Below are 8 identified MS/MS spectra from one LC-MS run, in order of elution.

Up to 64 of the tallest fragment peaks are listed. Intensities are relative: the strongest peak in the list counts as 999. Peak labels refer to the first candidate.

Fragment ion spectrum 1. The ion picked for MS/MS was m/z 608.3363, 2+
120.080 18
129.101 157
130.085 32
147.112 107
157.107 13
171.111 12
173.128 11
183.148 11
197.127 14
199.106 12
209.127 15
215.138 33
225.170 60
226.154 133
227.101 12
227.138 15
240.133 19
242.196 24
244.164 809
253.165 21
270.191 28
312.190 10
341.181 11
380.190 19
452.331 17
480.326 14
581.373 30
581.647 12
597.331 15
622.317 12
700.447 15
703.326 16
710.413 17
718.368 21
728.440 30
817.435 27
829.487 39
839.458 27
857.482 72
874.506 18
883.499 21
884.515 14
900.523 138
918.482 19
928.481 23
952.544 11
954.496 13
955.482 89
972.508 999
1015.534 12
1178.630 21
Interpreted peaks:
y1 147.112
y2 244.164
b2 270.191
b4 480.326
b5 581.373
b6 728.440
b7 857.482
b8 972.508
y1-H2O 129.101
y1-NH3 130.085
y2-H2O 226.154
y2-NH3 227.138
y3-H2O 341.181
b2-NH3 253.165
b8-H2O 954.496
b8-NH3 955.482
a2 242.196
a4 452.331
a6 700.447
a7 829.487
int. IT-H2O 197.127
int. IT 215.138
int. PIT 312.190
int. PITFED 703.326
Imm-F 120.080
Hits:
#1 RIPITFEDPK (almost certain)
Bonds covered: 7 of 9
Residues whose order the peaks leave open: R1-I2, P3-I4
Probably co-isolated: ELEKM(+15.99)PEIELHELAK (3+), giving y5 597.331, y6 710.413, y7 839.458, y8 952.544, y10 1178.630

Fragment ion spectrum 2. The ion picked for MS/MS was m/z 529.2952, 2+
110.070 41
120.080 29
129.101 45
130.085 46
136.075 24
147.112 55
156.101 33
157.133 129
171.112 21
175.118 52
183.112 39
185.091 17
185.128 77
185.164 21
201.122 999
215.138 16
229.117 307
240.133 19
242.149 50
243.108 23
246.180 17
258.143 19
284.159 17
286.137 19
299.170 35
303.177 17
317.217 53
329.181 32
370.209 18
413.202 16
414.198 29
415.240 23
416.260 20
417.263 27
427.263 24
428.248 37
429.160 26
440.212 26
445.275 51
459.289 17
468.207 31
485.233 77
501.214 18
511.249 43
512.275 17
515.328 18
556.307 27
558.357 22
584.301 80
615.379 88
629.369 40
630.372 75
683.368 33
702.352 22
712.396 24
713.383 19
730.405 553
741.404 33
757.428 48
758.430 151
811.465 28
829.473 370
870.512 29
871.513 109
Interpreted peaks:
y1 147.112
y2 246.180
y3 317.217
y4 445.275
y5 558.357
y6 615.379
y7 730.405
y8 829.473
y8 2+ 415.240
b2 229.117
y1-H2O 129.101
y1-NH3 130.085
y4-H2O 427.263
y4-NH3 428.248
y7-H2O 712.396
y7-NH3 713.383
y8-H2O 811.465
a2 201.122
int. GI 171.112
int. IQ 242.149
int. DGI 286.137
int. GIQ 299.170
int. GIQA 370.209
int. DGIQ 414.198
Hits:
#1 DIVDGIQAVK (almost certain)
Bonds covered: 8 of 9
Organism: Flavobacterium johnsoniae
Residues whose order the peaks leave open: D1-I2

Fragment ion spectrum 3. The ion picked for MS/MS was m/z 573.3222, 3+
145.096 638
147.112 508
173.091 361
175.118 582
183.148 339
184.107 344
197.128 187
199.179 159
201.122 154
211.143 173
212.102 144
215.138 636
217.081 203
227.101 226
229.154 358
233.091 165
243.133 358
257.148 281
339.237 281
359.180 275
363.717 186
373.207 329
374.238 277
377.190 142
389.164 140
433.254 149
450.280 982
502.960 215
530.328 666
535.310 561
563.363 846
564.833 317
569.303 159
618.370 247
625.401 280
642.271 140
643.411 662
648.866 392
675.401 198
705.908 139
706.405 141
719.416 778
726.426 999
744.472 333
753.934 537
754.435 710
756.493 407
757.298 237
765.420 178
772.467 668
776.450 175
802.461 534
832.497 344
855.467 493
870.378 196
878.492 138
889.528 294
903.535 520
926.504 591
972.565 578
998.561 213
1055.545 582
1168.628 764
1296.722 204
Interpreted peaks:
y1 175.118
y3 450.280
y4 563.363
y5 726.426
y5 2+ 363.717
y6 855.467
y7 926.504
y8 1055.545
y9 1168.628
y10 1296.722
y10 2+ 648.866
y12 2+ 753.934
y12 3+ 502.960
y13 2+ 802.461
y13 3+ 535.310
b2 212.102
y3-NH3 433.254
b10-H2O 2+ 569.303
a2 184.107
int. PLK 339.237
y12 2+ isotope 754.435
Hits:
#1 NPPLKLEAEYIFKR (almost certain)
Bonds covered: 11 of 13
Organism: Flavobacterium johnsoniae
Residues whose order the peaks leave open: P3-L4, F12-K13
Probably co-isolated: TASEILGVQVK (2+), giving y1 147.112, b2 173.091, y3 374.238, b4 389.164, y5 530.328, y6 643.411, y7 756.493, y9 972.565

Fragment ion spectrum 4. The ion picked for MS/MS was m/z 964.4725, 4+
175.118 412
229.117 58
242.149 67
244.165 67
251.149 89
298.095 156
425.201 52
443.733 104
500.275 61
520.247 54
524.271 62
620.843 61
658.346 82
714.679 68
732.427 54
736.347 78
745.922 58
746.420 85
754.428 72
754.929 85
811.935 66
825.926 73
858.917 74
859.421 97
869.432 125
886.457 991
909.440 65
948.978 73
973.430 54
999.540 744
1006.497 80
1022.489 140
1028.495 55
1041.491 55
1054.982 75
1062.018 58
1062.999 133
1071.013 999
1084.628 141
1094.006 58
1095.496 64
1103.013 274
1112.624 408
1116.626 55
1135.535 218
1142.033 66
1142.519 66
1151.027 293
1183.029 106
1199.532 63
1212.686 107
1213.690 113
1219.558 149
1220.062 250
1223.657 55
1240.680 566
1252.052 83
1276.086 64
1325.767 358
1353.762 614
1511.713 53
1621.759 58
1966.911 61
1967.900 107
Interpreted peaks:
y1 175.118
y7 973.430
y9 1199.532
y17 2+ 1103.013
y18 2+ 1183.029
b6 658.346
b8 886.457
b8 2+ 443.733
b9 999.540
b9 2+ 500.275
b10 1112.624
b11 1240.680
b11 2+ 620.843
b12 1353.762
b13 2+ 745.922
b14 2+ 825.926
y4-CH4SO 520.247
y7-CH4SO 909.440
y9-CH4SO 1135.535
y17-CH4SO 2+ 1071.013
y17-H2O 2+ 1094.006
y18-CH4SO 2+ 1151.027
b8-NH3 869.432
b11-NH3 1223.657
a10 1084.628
a11 1212.686
a12 1325.767
int. LD 229.117
int. IQ 242.149
int. LH 251.149
int. HC(+57.02) 298.095
int. PPTE 425.201
int. PPTEV 524.271
b13 2+ isotope 746.420
a11 isotope 1213.690
Hits:
#1 RTGLETLDLIQLHC(+57.02)PPTEVYYRPEIFEM(+15.99)FDR (highly likely)
Bonds covered: 11 of 30
Organism: Flavobacterium johnsoniae
Residues whose order the peaks leave open: R1-T6, L7-D8, P15-R22, P23-E24, I25-D30

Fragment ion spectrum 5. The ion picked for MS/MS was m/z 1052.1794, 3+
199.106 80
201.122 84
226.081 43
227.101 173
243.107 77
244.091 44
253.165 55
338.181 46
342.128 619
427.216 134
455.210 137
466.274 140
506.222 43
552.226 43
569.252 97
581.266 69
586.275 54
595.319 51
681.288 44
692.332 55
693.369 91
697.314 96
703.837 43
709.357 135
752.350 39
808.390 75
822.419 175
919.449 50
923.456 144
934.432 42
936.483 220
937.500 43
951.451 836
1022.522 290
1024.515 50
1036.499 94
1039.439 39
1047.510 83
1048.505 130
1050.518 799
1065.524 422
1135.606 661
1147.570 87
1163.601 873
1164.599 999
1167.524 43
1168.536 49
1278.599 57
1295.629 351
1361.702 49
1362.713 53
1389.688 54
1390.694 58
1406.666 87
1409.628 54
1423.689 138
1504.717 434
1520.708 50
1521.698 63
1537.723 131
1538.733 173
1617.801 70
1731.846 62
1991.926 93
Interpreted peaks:
y3 466.274
y4 595.319
y5 709.357
y7 936.483
y8 1065.524
y9 1164.599
y10 1295.629
y11 1423.689
y12 1537.723
y16 1991.926
b5 693.369
b7 951.451
b8 1050.518
b9 1163.601
b11 1389.688
b12 1504.717
b13 1617.801
b14 1731.846
y5-NH3 692.332
y7-NH3 919.449
y8-H2O 1047.510
y8-NH3 1048.505
y9-NH3 1147.570
y10-NH3 1278.599
y11-NH3 1406.666
y11-NH3 2+ 703.837
y12-NH3 1520.708
b2-NH3 253.165
b5-H2O 2+ 338.181
b7-NH3 934.432
b17-H2O 2+ 1036.499
a7 923.456
a8 1022.522
a9 1135.606
a11 1361.702
int. PE-CO 199.106
int. EN-H2O 226.081
int. PE 227.101
int. NQ 243.107
int. EN 244.091
int. PED 342.128
int. IPED 455.210
int. PEDIN 569.252
int. PEDINQ 697.314
a11 isotope 1362.713
b11 isotope 1390.694
y12 isotope 1538.733
Hits:
#1 LREFFEEVIPEDINQMVENLNEYRK (almost certain)
Bonds covered: 15 of 24
Organism: Flavobacterium johnsoniae
Residues whose order the peaks leave open: L1-F5, P10-E11, N19-L20, Y23-K25

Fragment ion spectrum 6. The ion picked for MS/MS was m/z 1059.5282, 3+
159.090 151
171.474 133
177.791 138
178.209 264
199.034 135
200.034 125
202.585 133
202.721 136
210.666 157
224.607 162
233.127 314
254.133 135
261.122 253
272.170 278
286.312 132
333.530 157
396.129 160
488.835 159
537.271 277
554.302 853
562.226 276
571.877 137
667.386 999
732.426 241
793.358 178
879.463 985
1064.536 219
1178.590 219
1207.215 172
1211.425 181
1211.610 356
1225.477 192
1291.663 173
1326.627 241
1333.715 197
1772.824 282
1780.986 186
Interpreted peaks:
y2 272.170
y5 554.302
y6 667.386
y8 879.463
y10 1064.536
y11 1211.610
y12 1326.627
y15 1772.824
b6 732.426
b10 1178.590
b11 1291.663
y5-NH3 537.271
int. PY-CO 233.127
int. PY 261.122
int. PYWD 562.226
Imm-W 159.090
Hits:
#1 VYLDKLTTEDLIPYWDFNAPDIPNAPR (highly likely)
Bonds covered: 11 of 26
Organism: Flavobacterium johnsoniae
Residues whose order the peaks leave open: V1-L6, T7-D10, P13-W15, N18-A19, P20-D21, P23-A25, P26-R27

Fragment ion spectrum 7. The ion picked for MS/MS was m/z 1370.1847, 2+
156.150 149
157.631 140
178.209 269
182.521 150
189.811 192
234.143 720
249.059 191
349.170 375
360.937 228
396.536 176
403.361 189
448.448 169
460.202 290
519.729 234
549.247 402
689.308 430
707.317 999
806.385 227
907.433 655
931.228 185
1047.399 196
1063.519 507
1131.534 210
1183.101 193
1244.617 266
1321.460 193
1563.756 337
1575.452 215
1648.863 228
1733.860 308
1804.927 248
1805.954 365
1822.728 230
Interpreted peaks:
y2 234.143
y3 349.170
y5 549.247
y7 707.317
y8 806.385
y9 907.433
y11 1063.519
b9 1131.534
b10 1244.617
b13 1563.756
b15 1733.860
y4-H2O 460.202
y7-H2O 689.308
Hits:
#1 VFENEEIRNIFTALGVTVGTAEDSK (highly likely)
Bonds covered: 11 of 24
Organism: Flavobacterium johnsoniae
Residues whose order the peaks leave open: V1-N9, F11-A13, G19-T20, A21-E22, S24-K25

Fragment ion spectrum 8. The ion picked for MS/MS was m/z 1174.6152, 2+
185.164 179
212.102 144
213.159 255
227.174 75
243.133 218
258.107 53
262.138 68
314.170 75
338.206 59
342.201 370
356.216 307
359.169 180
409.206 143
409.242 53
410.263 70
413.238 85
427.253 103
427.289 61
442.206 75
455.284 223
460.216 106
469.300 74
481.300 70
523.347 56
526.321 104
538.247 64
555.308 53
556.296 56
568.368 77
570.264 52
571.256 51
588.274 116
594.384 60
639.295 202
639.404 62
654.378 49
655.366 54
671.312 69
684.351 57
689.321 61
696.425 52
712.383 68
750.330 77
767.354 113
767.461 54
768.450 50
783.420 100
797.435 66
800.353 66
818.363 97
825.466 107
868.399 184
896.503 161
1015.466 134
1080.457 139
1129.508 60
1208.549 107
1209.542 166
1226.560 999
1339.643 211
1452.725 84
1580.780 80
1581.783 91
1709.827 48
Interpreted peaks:
y2 262.138
y3 409.206
y4 538.247
y5 639.295
y6 767.354
y7 868.399
y8 1015.466
y9 1129.508
y10 1226.560
y11 1339.643
y12 1452.725
y14 1580.780
y15 1709.827
b2 213.159
b3 342.201
b4 455.284
b5 568.368
b6 639.404
b7 768.450
b8 825.466
b9 896.503
y6-NH3 750.330
y10-H2O 1208.549
y10-NH3 1209.542
a2 185.164
a4 427.289
int. PN 212.102
int. LL 227.174
int. LE 243.133
int. AEG 258.107
int. LAE 314.170
int. LEL-H2O 338.206
int. LEL 356.216
int. PNF 359.169
int. ELLA 427.253
int. PNFT 460.216
int. LELL 469.300
int. PNFTQ 588.274
int. PNFTQT 689.321
y14 isotope 1581.783
Hits:
#1 VLELLAEGALLPNFTQTEFDK (almost certain)
Bonds covered: 18 of 20
Organism: Flavobacterium johnsoniae
Residues whose order the peaks leave open: V1-L2, D20-K21

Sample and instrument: Species: Flavobacterium johnsoniae UW101. Sample details: strain: UW101; material: soluble fraction; extract: SDS-PAGE gel bands, trypsin digest. The peptides come from proteins digested with trypsin. Recorded on Orbitrap Fusion Lumos.